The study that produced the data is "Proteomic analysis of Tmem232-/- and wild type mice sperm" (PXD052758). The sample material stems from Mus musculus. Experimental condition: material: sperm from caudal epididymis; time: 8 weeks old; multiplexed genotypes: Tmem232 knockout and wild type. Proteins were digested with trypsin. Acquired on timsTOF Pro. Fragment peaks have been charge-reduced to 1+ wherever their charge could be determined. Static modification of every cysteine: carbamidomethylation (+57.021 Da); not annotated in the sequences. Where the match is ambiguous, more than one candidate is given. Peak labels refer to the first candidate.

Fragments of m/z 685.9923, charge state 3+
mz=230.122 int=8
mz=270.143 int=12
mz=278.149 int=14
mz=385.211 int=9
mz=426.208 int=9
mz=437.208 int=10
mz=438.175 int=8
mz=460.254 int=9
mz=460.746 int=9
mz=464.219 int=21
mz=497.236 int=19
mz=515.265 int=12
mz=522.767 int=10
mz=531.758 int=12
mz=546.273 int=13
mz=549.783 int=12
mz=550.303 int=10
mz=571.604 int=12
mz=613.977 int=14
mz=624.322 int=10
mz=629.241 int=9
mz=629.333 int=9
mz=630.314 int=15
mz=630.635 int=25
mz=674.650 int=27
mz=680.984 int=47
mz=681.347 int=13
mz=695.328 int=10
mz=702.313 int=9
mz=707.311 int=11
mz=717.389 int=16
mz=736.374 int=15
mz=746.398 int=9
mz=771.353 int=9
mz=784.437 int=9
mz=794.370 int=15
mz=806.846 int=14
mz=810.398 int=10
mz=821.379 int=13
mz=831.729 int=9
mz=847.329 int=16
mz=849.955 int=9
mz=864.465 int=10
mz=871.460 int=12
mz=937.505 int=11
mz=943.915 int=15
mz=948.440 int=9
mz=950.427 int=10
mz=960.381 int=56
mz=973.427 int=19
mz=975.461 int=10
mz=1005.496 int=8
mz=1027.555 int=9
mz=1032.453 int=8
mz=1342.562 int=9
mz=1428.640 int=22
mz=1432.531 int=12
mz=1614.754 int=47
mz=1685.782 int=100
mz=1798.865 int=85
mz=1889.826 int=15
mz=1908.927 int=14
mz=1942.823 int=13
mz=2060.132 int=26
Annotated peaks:
y2	278.149
y4	464.219
b9^2+	497.236
y7	821.379
y8	950.427
b9-18	975.461
y12	1428.640
y14	1614.754
y15	1685.782
y16	1798.865
y17-18	1908.927
Candidate: EQLASVNHNIEEVEADMK, probability 99%
Intensity explained: 33%; Source protein: Coiled-coil domain-containing protein 22 (Ccdc22, Q9JIG7); Position in protein: 339-356; Order not fixed by the main ion series: E1-Q2, S5-V6, N7-N9, E12-E14, A15-D16, M17-K18